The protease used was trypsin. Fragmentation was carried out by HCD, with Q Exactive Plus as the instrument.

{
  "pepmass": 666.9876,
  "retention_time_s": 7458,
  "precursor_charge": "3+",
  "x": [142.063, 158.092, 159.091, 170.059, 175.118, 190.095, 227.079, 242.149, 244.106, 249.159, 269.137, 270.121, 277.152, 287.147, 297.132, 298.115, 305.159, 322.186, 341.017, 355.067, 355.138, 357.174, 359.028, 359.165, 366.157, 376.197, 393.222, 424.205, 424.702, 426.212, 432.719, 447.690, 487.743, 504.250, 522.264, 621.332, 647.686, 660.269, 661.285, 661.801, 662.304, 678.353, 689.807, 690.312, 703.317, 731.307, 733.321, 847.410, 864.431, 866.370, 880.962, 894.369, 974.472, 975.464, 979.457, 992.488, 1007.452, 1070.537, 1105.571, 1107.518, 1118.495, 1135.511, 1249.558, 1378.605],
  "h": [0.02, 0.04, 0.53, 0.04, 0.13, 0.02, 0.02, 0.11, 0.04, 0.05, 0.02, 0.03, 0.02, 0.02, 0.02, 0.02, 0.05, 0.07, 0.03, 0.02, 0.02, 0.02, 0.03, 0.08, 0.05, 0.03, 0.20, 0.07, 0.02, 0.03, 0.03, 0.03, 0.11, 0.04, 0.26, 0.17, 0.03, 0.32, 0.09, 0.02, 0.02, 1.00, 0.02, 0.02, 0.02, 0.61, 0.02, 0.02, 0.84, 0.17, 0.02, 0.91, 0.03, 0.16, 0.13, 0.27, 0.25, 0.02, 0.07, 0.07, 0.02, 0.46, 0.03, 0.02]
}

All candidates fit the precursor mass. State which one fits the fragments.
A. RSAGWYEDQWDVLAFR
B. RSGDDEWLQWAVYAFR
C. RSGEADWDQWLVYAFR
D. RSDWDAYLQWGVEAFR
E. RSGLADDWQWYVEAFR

D; RSDWDAYLQWGVEAFR.

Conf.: very high
Assigned peaks:
678.353: y6
894.369: b7
864.431: y7
731.307: b6
159.091: Imm-W
1135.511: b9
660.269: b5
992.488: y8
522.264: y4
1007.452: b8
393.222: y3
866.370: a7
621.332: y5
975.464: y8-NH3
979.457: a8
175.118: y1
242.149: internal LQ
487.743: y8-H2O 2+
359.165: b3
1107.518: a9
322.186: y2
424.205: y7-NH3 2+
1105.571: y9
249.159: internal YL-CO
305.159: y2-NH3
366.157: b6 2+
244.106: internal WG
504.250: y4-H2O
158.092: y1-NH3
974.472: y8-H2O
447.690: b7 2+
376.197: y3-NH3
432.719: y7 2+
277.152: internal YL
690.312: b11 2+ 13C
1378.605: b11
689.807: b11 2+
847.410: y7-NH3
357.174: internal GVEA
703.317: a6